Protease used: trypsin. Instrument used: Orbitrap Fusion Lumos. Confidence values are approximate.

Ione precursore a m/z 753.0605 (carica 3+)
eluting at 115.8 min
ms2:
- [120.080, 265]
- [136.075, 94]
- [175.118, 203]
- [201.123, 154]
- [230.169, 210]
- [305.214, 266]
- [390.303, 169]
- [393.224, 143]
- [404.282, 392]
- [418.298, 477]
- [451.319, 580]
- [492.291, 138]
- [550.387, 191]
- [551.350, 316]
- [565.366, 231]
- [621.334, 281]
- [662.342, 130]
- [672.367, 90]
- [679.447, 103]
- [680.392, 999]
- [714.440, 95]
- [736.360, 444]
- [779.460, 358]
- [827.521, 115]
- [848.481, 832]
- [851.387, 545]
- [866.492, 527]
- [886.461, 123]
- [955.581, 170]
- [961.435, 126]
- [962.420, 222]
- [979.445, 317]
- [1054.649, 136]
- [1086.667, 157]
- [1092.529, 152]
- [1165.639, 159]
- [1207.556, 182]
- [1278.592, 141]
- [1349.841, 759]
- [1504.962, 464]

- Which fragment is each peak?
  680.39 -> b3, 848.48 -> b5-H2O, 851.39 -> y7, 866.49 -> b5, 736.36 -> y6, 404.28 -> b1, 779.46 -> b4, 979.45 -> y8, 551.35 -> b2, 621.33 -> y5, 305.21 -> intact tag, 120.08 -> F immonium, 962.42 -> y8-NH3, 175.12 -> y1, 1207.56 -> y10, 1165.64 -> b8, 201.12 -> internal SL, 1092.53 -> y9, 393.22 -> y3, 1278.59 -> y11, 492.29 -> y4, 961.44 -> y8-H2O

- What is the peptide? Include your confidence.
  {"[TMTpro]-VFEVSLADLQN[Deamidated]DEVAFR": 0.99}